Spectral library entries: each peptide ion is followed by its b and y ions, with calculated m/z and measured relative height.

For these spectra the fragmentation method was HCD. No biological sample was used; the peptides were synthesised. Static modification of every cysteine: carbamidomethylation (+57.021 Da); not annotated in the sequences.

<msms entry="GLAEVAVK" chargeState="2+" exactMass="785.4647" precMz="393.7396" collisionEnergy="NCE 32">
<mzs>640.366 616.366 545.329 541.298 470.261 416.287 371.193 365.229 317.218 308.687 246.181 242.150 208.647 171.113 147.113</mzs>
<intensities>0.02 1.00 0.19 0.01 0.08 0.18 0.23 0.01 0.11 0.04 0.15 0.04 0.01 0.42 0.11</intensities>
<ann>"b7" "y6" "y5" "b6" "b5" "y4" "b4" "y7++" "y3" "y6++" "y2" "b3" "y4++" "b2" "y1"</ann>
</msms>

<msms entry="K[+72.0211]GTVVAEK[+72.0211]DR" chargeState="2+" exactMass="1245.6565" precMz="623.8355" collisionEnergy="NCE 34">
<mzs>1046.548 989.526 888.479 789.410 690.342 619.305 557.329 490.262 458.261 395.209 359.193 290.146 258.145 175.119</mzs>
<intensities>0.41 0.34 0.41 1.00 0.87 0.21 0.02 0.16 0.09 0.01 0.51 0.05 0.38 0.21</intensities>
<ann>"y9" "y8" "y7" "y6" "y5" "y4" "b5" "y3" "b4" "y6++" "b3" "y2" "b2" "y1"</ann>
</msms>

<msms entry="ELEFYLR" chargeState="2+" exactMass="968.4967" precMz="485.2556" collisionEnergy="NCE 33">
<mzs>840.461 727.377 598.335 451.266 372.177 299.671 288.203 243.134 175.119</mzs>
<intensities>0.06 0.96 1.00 0.79 0.01 0.02 0.45 0.13 0.55</intensities>
<ann>"y6" "y5" "y4" "y3" "b3" "y4++" "y2" "b2" "y1"</ann>
</msms>

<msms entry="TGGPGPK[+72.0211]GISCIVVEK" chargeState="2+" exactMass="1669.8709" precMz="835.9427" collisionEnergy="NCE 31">
<mzs>1512.809 1455.788 1395.730 1358.735 1296.662 1004.544 924.479 837.446 785.419 762.890 756.908 724.362 679.871 667.341 602.834 599.300 587.376 542.758 502.776 474.292 467.225 375.224 370.172 362.685 276.155 216.098 159.076 147.113</mzs>
<intensities>0.02 0.01 0.01 0.11 0.02 0.08 0.01 0.14 0.38 0.04 1.00 0.06 0.54 0.07 0.01 0.01 0.05 0.04 0.02 0.26 0.03 0.47 0.10 0.02 0.46 0.15 0.05 0.48</intensities>
<ann>"y14" "y13" "b14" "y12" "b13" "y9" "b10" "b9" "y15++" "b15++" "y14++" "b8" "y12++" "b7" "y10++" "b12++" "y5" "b11++" "y9++" "y4" "b6" "y3" "b5" "b8++" "y2" "b3" "b2" "y1"</ann>
</msms>

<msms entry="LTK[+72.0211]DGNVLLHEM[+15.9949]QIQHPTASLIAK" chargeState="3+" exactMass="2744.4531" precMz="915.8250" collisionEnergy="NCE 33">
<mzs>1808.921 1582.826 1567.778 1453.783 1439.720 1306.748 1292.684 1266.168 1264.662 1208.120 1178.689 1166.110 1163.642 1151.578 1108.596 1080.086 1065.605 1023.064 973.530 937.547 916.988 860.446 800.488 800.415 791.917 784.393 703.435 701.346 602.387 531.350 530.282 469.277 444.318 415.255 400.747 331.234 218.150 215.139 147.113</mzs>
<intensities>0.06 0.04 0.04 0.06 0.04 0.04 0.04 0.14 0.08 0.08 0.09 0.31 0.08 0.05 0.17 0.07 0.16 0.04 0.22 0.33 0.15 0.32 1.00 0.16 0.05 0.05 0.08 0.06 0.07 0.10 0.12 0.11 0.09 0.05 0.04 0.14 0.48 0.19 0.33</intensities>
<ann>"b15" "y14" "b13" "y13" "b12" "y12" "b11" "y22++" "b22++" "b21++" "y11" "y21++" "b10" "b20++" "y20++" "y19++" "y10" "y18++" "y17++" "y9" "y16++" "y15++" "y8" "b7" "y14++" "b13++" "y7" "b6" "y6" "y5" "b4" "y9++" "y4" "b3" "y8++" "y3" "y2" "b2" "y1"</ann>
</msms>